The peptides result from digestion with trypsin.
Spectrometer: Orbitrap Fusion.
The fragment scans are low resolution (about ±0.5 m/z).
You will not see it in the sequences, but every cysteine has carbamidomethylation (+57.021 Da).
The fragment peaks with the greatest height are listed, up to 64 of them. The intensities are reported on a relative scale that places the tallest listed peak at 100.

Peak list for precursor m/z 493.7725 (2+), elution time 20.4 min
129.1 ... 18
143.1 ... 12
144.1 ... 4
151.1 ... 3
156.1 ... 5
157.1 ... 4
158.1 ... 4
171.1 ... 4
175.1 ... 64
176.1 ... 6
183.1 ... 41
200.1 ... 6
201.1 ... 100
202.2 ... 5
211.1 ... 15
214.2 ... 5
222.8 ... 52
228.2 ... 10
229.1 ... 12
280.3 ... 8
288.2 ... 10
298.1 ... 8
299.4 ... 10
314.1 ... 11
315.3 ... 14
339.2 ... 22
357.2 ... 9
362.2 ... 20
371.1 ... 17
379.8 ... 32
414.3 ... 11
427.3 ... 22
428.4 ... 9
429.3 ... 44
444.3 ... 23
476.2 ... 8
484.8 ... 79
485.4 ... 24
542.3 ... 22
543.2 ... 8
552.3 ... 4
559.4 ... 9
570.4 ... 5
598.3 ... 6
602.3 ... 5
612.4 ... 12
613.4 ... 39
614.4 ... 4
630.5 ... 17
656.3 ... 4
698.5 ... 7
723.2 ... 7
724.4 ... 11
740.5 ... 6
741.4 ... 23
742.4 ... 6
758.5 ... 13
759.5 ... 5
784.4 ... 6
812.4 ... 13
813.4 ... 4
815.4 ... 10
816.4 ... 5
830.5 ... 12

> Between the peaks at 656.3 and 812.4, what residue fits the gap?
The residue mass of arginine (R) is 156.1, which matches the gap of 156.1.

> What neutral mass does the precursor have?
The neutral mass is 985.530 Da, from (m/z − 1.00728) × 2.

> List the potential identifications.
EVQADIRR, near certain, 99%

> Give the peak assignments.
m/z 201.1: a_2
m/z 484.8: precursor-H2O^2+
m/z 175.1: y_1
m/z 429.3: y_7^2+
m/z 379.8: y_6^2+
m/z 444.3: y_3
m/z 741.4: y_6-NH3
m/z 339.2: b_3-H2O
m/z 542.3: y_4-NH3
m/z 427.3: y_3-NH3
m/z 630.5: y_5
m/z 211.1: b_2-H2O
m/z 758.5: y_6
m/z 812.4: b_7
m/z 229.1: b_2
m/z 612.4: y_5-H2O
m/z 559.4: y_4
m/z 428.4: y_3-NH3 isotope
m/z 357.2: b_3
m/z 280.3: y_4^2+
m/z 742.4: y_6-NH3 isotope
m/z 740.5: y_6-H2O
m/z 784.4: a_7
m/z 759.5: y_6 isotope
m/z 813.4: b_7 isotope
m/z 656.3: b_6

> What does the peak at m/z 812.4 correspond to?
m/z 812.4 is identified as b_7, representing the first 7 residues (EVQADIR), charge 1+.